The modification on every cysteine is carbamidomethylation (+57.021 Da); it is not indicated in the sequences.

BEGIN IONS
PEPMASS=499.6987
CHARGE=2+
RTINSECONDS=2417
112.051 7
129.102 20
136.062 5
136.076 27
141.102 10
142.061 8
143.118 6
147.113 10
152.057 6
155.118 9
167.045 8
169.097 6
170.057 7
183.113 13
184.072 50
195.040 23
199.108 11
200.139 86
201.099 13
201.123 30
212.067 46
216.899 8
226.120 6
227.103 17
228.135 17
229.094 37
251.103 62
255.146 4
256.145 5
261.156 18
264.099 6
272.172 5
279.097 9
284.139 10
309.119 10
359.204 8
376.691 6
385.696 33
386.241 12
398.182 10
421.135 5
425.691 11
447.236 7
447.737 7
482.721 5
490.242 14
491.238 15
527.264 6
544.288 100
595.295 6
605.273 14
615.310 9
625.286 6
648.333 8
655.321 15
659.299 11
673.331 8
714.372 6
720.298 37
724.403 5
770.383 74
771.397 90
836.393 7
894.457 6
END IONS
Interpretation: DYDDMSPR (confidence 99%)
Modifications: none
Elemental formula: C40H59N11O17S
Calculated mass: 997.3811 Da
Mass error: +1.7 ppm
Matched intensity: 16%
Species: Mus musculus
Observed mass: 997.383 Da
Matched peaks: imm. Y = 136.076 | a2 = 251.103 | y2-NH3 = 255.146 | y2 = 272.172 | b2 = 279.097 | y3 = 359.204 | y4 = 490.242 | y5 = 605.273 | y6 = 720.298
Probable second peptide in the scan: NNPEPWNK (2+), giving y1 = 147.113 | b2 = 229.094 | y2 = 261.156 | y3 = 447.236 | y4 = 544.288 | y5 = 673.331 | y6 = 770.383

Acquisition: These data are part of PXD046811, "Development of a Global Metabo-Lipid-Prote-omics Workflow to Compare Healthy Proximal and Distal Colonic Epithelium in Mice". Species of origin: Mus musculus. Recorded for this sample: genotype: wild type; health: healthy. Digestion: trypsin. Which instrument and fragmentation? Q Exactive HF-X and HCD.